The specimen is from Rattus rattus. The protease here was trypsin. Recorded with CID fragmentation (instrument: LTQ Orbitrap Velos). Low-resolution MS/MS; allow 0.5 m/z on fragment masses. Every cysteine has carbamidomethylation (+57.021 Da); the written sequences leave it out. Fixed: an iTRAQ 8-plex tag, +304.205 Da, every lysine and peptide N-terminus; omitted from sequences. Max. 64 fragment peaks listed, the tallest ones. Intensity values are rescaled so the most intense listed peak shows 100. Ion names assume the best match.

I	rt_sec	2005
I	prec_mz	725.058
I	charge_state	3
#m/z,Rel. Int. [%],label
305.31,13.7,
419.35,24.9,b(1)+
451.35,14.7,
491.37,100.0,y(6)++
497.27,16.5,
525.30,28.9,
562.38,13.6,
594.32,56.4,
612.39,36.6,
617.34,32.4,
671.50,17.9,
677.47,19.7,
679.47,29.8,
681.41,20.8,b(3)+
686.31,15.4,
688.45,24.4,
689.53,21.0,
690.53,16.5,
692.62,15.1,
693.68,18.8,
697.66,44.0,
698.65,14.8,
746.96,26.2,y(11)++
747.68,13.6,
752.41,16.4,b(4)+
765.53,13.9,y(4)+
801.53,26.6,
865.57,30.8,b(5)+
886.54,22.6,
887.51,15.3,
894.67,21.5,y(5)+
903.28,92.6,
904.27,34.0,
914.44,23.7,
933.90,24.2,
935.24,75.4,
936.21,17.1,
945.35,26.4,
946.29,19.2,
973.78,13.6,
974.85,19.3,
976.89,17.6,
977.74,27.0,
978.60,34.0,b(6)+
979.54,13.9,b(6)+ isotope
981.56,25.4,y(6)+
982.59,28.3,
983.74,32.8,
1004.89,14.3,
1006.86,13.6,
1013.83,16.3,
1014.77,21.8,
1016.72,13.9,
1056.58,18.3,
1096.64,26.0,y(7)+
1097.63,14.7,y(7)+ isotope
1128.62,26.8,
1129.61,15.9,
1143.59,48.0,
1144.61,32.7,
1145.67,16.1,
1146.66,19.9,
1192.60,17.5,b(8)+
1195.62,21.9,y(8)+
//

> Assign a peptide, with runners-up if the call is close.
NM[+15.9949]DAIIVDSEKTGR (very high)

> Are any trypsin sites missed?
The number of missed sites is 1: after K11.

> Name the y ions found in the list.
y4, y5, y6, y7, y8 and y11.